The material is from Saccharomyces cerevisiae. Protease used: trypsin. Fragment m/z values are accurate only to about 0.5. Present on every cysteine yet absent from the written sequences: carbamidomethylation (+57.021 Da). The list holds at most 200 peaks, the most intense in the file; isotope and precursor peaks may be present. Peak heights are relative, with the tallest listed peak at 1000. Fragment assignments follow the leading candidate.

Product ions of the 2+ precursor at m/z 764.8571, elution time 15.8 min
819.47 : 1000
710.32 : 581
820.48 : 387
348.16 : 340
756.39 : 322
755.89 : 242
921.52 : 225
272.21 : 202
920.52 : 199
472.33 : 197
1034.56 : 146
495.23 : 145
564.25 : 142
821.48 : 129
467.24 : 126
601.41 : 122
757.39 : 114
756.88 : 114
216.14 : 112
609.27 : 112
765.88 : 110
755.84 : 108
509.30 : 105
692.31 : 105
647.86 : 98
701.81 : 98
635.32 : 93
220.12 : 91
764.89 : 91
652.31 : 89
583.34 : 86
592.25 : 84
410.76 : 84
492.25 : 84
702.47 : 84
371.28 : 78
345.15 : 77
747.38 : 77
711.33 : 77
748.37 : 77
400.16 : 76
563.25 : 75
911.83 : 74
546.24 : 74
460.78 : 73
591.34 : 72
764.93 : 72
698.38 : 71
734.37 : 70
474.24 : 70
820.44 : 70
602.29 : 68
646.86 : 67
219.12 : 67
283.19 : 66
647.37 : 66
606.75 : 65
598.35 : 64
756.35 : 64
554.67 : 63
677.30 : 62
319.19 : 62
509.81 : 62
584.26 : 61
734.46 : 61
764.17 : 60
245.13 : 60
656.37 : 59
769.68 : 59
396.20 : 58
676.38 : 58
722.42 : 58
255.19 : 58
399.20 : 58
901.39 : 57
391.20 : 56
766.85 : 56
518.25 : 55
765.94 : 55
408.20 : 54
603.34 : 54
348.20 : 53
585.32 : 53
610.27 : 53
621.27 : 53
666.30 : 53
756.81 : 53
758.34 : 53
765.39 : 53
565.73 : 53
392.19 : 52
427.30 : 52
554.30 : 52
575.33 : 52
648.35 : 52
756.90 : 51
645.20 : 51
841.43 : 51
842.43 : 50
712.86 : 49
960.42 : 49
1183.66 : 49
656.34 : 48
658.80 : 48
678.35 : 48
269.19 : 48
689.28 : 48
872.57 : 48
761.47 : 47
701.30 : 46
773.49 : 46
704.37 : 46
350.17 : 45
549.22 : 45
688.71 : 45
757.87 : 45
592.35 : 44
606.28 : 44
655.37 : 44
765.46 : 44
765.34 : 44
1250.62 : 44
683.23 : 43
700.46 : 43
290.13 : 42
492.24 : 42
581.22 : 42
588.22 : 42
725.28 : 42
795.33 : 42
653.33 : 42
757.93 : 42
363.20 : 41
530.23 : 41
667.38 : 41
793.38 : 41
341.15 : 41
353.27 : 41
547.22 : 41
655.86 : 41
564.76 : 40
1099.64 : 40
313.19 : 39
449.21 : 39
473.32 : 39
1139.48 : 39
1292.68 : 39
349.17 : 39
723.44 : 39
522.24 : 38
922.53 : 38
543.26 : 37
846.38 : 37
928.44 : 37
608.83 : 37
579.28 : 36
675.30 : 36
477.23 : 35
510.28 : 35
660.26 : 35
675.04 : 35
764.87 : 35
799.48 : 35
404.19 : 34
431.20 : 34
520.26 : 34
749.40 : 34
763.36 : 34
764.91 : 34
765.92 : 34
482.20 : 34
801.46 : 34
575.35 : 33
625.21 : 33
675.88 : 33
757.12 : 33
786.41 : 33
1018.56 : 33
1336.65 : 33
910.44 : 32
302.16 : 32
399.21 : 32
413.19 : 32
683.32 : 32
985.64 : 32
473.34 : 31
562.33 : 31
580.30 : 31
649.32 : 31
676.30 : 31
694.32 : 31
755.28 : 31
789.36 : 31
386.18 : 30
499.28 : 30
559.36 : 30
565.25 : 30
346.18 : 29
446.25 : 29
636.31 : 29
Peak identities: 272.21 y2 | 371.28 y3 | 472.33 y4 | 635.32 y5 | 722.42 y6 | 819.47 y7 | 920.52 y8 | 1034.56 y9 | 219.12 b2 | 348.16 b3 | 495.23 b4 | 609.27 b5 | 710.32 b6 | 704.37 y6-18 | 801.46 y7-18 | 1292.68 y11-18 | 477.23 b4-18 | 592.25 b5-17 | 692.31 b6-18 | 789.36 b7-18 | 1336.65 b12-18 | 467.24 a4 | 755.89 precursor-18(2+) | 473.32 y4 iso1 | 610.27 b5 iso1 | 636.31 y5 iso1 | 711.33 b6 iso1 | 820.44 y7 iso1
Peptide candidates: {"SMEFNTPSYTVPR": "99%"}
Molecular formula: C67H101N17O22S
Precursor mass error: -2.0 ppm
Backbone bonds with an ion: 10 of 12
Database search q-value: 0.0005
Source protein: Protein HIR2 (HIR2, P32480)
Residues: 438-450
Residues the ladder does not order: S1-M2, P12-R13